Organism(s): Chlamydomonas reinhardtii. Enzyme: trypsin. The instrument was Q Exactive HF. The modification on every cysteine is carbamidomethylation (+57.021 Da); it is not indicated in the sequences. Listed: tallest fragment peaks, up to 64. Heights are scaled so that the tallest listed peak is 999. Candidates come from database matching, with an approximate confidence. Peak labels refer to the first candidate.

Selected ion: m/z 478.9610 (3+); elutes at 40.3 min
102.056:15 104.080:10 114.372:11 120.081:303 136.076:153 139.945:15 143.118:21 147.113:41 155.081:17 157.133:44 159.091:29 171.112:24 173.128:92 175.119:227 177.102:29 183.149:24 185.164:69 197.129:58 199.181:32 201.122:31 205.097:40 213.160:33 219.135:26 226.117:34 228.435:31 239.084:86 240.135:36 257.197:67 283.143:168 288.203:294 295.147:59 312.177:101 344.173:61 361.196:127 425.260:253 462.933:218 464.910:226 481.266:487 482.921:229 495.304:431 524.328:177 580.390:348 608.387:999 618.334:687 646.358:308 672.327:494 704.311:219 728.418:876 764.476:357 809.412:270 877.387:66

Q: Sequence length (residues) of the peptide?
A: 13 residues.

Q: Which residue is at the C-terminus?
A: Arginine (R)

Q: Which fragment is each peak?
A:
ion	m/z
y1 +R	175.119
y2 +H	312.177
y3 +L	425.260
y4 +V	524.328
y6 +GF	728.418
b5	495.304
b6 +L	608.387
b8 +VG	764.476
y2-NH3	295.147
a6	580.390
int(GF-CO)	177.102
int(VL-CO)	185.164
int(PV)	197.129
int(GF)	205.097
int(VL)	213.160
immonium F	120.081

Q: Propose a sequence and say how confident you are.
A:
1) AARPVLVGFVLHR, probability 0.99

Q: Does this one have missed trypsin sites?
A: Missed sites: 0.

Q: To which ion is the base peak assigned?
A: Identity of m/z 608.387: b6 - the first 6 residues (AARPVL), charge 1+.